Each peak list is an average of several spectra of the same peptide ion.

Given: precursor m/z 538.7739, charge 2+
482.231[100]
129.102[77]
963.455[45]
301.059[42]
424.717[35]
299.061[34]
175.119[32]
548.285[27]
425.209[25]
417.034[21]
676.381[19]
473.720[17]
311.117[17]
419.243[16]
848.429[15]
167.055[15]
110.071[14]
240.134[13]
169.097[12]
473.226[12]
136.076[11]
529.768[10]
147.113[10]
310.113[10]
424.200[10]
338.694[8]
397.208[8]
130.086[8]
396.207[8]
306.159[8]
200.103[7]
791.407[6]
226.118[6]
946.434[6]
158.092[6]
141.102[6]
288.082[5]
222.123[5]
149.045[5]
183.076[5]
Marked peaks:
- 482.231: y8++
- 963.455: y8
- 424.717: y7++
- 175.119: y1
- 548.285: y4
- 676.381: y5
- 473.720: y8-NH3++
- 419.243: y3
- 848.429: y7
- 473.226: y8-H2O++
- 529.768: p-H2O++
- 338.694: y5++
- 396.207: y6++
- 306.159: y2
- 791.407: y6
- 946.434: y8-NH3
- 158.092: y1-NH3
- 288.082: internal N(deam)GD
Top candidate: IN(deam)GDKEIMR
Chance of being right: 99%
Other contenders: -
PTMs: deamidation on N2
Molecular formula: C44H77N13O16S
Explained intensity: 51%
Cleavages seen: 8 of 8
Taxon: Escherichia coli

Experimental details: The biological material was derived from Escherichia coli. Fragmentation used: HCD.